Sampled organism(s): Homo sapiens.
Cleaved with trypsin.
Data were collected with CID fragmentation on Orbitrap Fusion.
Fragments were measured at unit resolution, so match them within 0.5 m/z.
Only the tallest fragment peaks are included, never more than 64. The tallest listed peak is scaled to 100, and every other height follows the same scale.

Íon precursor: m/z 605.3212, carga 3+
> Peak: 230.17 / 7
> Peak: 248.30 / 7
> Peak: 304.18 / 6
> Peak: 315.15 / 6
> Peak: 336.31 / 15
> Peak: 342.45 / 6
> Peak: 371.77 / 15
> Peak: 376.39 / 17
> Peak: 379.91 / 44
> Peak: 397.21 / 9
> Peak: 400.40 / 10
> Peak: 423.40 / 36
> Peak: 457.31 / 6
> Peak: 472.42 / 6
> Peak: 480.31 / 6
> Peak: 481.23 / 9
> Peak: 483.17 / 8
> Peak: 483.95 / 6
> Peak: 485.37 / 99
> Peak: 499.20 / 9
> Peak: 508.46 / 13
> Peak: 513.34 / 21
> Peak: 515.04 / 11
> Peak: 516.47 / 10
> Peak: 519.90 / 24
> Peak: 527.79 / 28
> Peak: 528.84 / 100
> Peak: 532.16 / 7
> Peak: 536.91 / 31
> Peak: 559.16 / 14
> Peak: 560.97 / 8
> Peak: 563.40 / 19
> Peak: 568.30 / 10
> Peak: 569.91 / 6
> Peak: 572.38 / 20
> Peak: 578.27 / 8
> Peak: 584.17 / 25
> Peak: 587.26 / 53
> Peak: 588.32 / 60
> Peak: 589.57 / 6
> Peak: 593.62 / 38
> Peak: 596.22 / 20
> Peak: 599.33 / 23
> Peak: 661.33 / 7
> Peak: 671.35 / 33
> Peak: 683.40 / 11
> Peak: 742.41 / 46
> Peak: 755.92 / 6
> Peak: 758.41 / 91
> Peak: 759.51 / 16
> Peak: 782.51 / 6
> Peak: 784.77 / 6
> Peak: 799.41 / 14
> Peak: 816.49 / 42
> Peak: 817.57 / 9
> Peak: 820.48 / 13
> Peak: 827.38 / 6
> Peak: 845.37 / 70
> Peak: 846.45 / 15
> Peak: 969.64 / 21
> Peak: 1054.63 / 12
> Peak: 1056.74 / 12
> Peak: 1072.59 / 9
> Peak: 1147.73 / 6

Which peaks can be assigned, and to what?
* 304.18 = y2
* 336.31 = b4^2
* 379.91 = y6^2
* 423.40 = y7^2
* 472.42 = b2
* 485.37 = b7^2
* 499.20 = y8-H2O^2
* 508.46 = y8^2
* 519.90 = b8-H2O^2
* 527.79 = y9-H2O^2
* 528.84 = b8^2
* 532.16 = y4
* 536.91 = y9^2
* 563.40 = y10-H2O^2
* 568.30 = b9-H2O^2
* 572.38 = a3 or y10^2
* 661.33 = y5
* 671.35 = b4
* 742.41 = b5
* 755.92 = b12^2
* 758.41 = y6
* 759.51 = y6 13C
* 782.51 = b6-NH3
* 799.41 = b6
* 820.48 = b13^2
* 827.38 = y7-H2O
* 845.37 = y7
* 846.45 = y7 13C
* 969.64 = b7
* 1072.59 = y9

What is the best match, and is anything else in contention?
1) (+229.16)-ELQAAGK(+42.01)SPEDLER, 99%

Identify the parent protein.
Glucose-6-phosphate isomerase (GPI, P06744), residues 448 to 461.

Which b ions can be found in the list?
b2, b4, b5, b6, b7, b8, b12 and b13.

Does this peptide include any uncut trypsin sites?
None were missed.